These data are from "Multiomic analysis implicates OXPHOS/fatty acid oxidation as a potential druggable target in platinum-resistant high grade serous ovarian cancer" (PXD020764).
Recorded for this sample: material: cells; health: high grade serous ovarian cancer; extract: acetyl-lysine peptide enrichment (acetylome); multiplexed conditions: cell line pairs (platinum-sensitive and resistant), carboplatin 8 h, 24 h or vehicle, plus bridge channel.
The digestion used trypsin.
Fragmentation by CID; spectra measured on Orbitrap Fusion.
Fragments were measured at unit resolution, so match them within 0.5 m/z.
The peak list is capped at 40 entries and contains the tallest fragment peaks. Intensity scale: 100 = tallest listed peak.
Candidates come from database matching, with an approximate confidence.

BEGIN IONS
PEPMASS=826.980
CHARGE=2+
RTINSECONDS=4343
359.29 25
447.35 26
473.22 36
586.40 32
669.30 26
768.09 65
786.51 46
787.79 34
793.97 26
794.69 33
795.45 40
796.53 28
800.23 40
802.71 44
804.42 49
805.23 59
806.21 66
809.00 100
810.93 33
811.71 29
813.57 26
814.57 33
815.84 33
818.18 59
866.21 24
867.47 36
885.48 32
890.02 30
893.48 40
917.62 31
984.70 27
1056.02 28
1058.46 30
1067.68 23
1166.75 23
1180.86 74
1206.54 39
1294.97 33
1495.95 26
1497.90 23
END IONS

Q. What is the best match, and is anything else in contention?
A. [TMT6plex]-ENPVVVAEK[Acetyl]IQR
Confidence: 99%
Other contenders: -

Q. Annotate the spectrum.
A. 1180.86: y10, 818.18: prec-H2O++, 786.51: y6, 473.22: b2, 867.47: b6, 1294.97: y11, 586.40: y4, 885.48: y7, 984.70: y8, 669.30: b4, 359.29: b1, 1067.68: b8